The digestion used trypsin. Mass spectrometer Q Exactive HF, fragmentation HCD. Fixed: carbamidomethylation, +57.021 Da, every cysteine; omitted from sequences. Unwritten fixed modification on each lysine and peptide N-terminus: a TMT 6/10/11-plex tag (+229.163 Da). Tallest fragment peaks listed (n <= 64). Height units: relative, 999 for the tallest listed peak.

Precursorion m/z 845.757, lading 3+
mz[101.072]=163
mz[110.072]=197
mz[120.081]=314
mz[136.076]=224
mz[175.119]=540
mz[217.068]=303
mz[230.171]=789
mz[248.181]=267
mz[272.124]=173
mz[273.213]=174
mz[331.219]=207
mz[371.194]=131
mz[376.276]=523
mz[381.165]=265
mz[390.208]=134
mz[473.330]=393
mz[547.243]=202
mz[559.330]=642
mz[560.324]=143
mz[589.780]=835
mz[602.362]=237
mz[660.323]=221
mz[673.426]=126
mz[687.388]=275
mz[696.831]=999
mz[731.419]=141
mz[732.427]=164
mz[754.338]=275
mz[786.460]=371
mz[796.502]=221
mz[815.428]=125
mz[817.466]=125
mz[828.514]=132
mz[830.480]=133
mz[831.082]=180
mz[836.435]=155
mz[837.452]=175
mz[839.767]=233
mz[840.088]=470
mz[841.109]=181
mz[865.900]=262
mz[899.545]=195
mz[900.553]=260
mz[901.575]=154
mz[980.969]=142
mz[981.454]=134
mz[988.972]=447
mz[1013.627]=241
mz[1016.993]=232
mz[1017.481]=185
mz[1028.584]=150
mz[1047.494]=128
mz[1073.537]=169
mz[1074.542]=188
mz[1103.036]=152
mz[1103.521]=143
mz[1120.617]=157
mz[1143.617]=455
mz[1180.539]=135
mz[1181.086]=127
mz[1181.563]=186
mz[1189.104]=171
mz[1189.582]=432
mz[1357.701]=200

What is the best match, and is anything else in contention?
TLDQVLEDVDRCCQALSQR (prob. 0.99)

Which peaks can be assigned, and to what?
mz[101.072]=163 [Q immonium]
mz[110.072]=197 [unassigned]
mz[120.081]=314 [unassigned]
mz[136.076]=224 [unassigned]
mz[175.119]=540 [y1]
mz[217.068]=303 [unassigned]
mz[230.171]=789 [whole tag]
mz[248.181]=267 [unassigned]
mz[272.124]=173 [unassigned]
mz[273.213]=174 [unassigned]
mz[331.219]=207 [b1]
mz[371.194]=131 [unassigned]
mz[376.276]=523 [unassigned]
mz[381.165]=265 [unassigned]
mz[390.208]=134 [y3]
mz[473.330]=393 [unassigned]
mz[547.243]=202 [unassigned]
mz[559.330]=642 [b3]
mz[560.324]=143 [unassigned]
mz[589.780]=835 [y9++]
mz[602.362]=237 [unassigned]
mz[660.323]=221 [unassigned]
mz[673.426]=126 [unassigned]
mz[687.388]=275 [b4]
mz[696.831]=999 [y11++]
mz[731.419]=141 [unassigned]
mz[732.427]=164 [unassigned]
mz[754.338]=275 [y12++]
mz[786.460]=371 [b5]
mz[796.502]=221 [unassigned]
mz[815.428]=125 [unassigned]
mz[817.466]=125 [unassigned]
mz[828.514]=132 [unassigned]
mz[830.480]=133 [unassigned]
mz[831.082]=180 [unassigned]
mz[836.435]=155 [unassigned]
mz[837.452]=175 [unassigned]
mz[839.767]=233 [p-H2O+++]
mz[840.088]=470 [p-NH3+++]
mz[841.109]=181 [unassigned]
mz[865.900]=262 [unassigned]
mz[899.545]=195 [b6]
mz[900.553]=260 [unassigned]
mz[901.575]=154 [unassigned]
mz[980.969]=142 [unassigned]
mz[981.454]=134 [b14++]
mz[988.972]=447 [y16++]
mz[1013.627]=241 [unassigned]
mz[1016.993]=232 [b15++]
mz[1017.481]=185 [unassigned]
mz[1028.584]=150 [b7]
mz[1047.494]=128 [unassigned]
mz[1073.537]=169 [b16++]
mz[1074.542]=188 [unassigned]
mz[1103.036]=152 [y18++]
mz[1103.521]=143 [unassigned]
mz[1120.617]=157 [unassigned]
mz[1143.617]=455 [b8]
mz[1180.539]=135 [unassigned]
mz[1181.086]=127 [b18++]
mz[1181.563]=186 [unassigned]
mz[1189.104]=171 [unassigned]
mz[1189.582]=432 [unassigned]
mz[1357.701]=200 [b10]

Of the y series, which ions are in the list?
y1, y3, y9, y11, y12, y16 and y18.